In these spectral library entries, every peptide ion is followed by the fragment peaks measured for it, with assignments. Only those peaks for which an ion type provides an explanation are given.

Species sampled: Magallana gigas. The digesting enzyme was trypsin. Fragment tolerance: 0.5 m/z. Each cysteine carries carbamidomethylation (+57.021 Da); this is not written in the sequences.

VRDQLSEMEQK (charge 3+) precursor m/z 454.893
258.19 10 y2-NH3
306.84 72 b5++
332.77 21 y5++
343.26 21 a3
350.24 60 b6++
376.37 100 y6++
404.29 22 y3
414.85 49 b7++
448.93 97 precursor-H2O+++
480.38 25 b8++
499.26 29 b4
535.30 73 y4
536.26 24 y4 isotope
612.38 42 b5
613.37 20 b5 isotope
664.36 62 y5
665.33 17 y5 isotope
699.43 14 b6
751.38 79 y6
752.37 34 y6 isotope
Confidence in the match: 99%

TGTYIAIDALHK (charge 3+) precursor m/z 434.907
159.13 3 b2
423.13 35 b4
428.98 100 precursor-H2O+++
468.25 3 y4
522.47 22 y9++
536.17 2 b5
573.02 50 y10++
583.35 10 y5
584.39 4 y5 isotope
589.34 8 b6-H2O
590.28 3 b6-H2O isotope
592.62 20 y11-H2O++
601.54 20 y11++
607.31 2 b6
696.42 3 y6
Confidence in the match: 99%